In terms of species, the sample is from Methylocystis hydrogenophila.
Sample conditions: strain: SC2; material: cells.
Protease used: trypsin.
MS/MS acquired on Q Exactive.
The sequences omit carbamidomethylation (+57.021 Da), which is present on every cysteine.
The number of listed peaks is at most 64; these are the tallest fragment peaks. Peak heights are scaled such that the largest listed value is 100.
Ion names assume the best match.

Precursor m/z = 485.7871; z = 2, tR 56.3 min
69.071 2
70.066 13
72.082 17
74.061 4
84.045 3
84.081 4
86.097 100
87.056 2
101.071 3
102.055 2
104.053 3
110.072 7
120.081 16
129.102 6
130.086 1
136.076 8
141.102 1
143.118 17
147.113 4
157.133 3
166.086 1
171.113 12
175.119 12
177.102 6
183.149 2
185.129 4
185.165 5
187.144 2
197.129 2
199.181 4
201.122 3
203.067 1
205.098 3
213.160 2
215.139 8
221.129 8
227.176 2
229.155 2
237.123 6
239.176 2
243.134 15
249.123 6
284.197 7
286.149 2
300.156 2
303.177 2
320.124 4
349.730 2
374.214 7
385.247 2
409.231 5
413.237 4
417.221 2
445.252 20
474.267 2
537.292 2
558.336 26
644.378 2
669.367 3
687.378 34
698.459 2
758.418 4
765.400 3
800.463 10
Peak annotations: 175.119 -> y1 +R, 303.177 -> y2 +Q, 374.214 -> y3 +A, 445.252 -> y4 +A, 558.336 -> y5 +I, 687.378 -> y6 +E, 800.463 -> y7 +I, 171.113 -> b2 +GL, 284.197 -> b3 +I, 413.237 -> b4 +E, 286.149 -> y2-NH3, 669.367 -> y6-H2O, 143.118 -> a2, 385.247 -> a4, 157.133 -> internal-IA-CO, 185.129 -> internal-IA, 199.181 -> internal-LI-CO, 215.139 -> internal-IE-CO, 227.176 -> internal-LI, 243.134 -> internal-IE, 84.045 -> Imm-E-H2O, 86.097 -> Imm-L/I, 101.071 -> Imm-Q, 102.055 -> Imm-E
Match: GLIEIAAQR
Estimated confidence: high, 99%
Theoretical neutral mass: 969.5607 Da | Precursor error: -1.1 ppm | Backbone bonds with an ion: 7 of 8 | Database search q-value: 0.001 | Protein match: Transcription-repair-coupling factor (mfd, A0A3G8M5L6) | Residues: 596-604 | Observed mass: 969.560 Da | Stretches of unproven order: G1-L2